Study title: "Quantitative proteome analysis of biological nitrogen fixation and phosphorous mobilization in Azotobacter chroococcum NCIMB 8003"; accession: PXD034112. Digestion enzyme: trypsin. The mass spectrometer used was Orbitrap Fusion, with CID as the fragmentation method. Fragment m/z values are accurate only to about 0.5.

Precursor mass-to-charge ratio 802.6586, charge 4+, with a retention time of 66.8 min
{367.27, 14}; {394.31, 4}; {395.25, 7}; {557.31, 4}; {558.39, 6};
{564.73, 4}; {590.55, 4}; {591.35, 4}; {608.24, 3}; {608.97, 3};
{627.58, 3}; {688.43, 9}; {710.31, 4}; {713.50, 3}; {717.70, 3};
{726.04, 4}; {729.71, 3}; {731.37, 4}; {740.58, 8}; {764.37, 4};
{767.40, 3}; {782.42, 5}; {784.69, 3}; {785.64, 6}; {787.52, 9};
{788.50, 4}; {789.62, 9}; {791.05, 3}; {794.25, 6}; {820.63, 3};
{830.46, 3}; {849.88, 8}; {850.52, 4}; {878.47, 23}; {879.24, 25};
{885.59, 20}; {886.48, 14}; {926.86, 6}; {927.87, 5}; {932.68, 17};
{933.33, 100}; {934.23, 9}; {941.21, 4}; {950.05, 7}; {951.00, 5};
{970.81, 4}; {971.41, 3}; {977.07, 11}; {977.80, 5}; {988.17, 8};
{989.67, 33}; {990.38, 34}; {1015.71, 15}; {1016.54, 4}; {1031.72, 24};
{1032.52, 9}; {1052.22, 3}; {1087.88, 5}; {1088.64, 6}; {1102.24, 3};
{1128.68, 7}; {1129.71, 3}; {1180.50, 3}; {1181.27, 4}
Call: QLGIYSSVGQLYEPVDKDQVMFYREDK
P(correct): 99%
PTMs: none
Formula: C144H219N35O46S
Calculated mass: 3206.5594 Da
Matched intensity: 28%
Bonds covered: 6 of 26
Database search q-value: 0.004
Observed mass: 3206.605 Da
Identified fragments:
394.31 b(4)-H2O+
395.25 b(4)-NH3+
557.31 b(5)-H2O+
688.43 y(16)+++
710.31 y(5)+
731.37 b(7)-H2O+
787.52 y(12)++ or y(19)+++
830.46 b(8)-H2O+
878.47 y(22)+++
885.59 y(14)++
950.05 y(15)++
989.67 y(25)+++
1031.72 y(16)++
1128.68 b(11)-H2O+
1129.71 b(11)-H2O+ 13C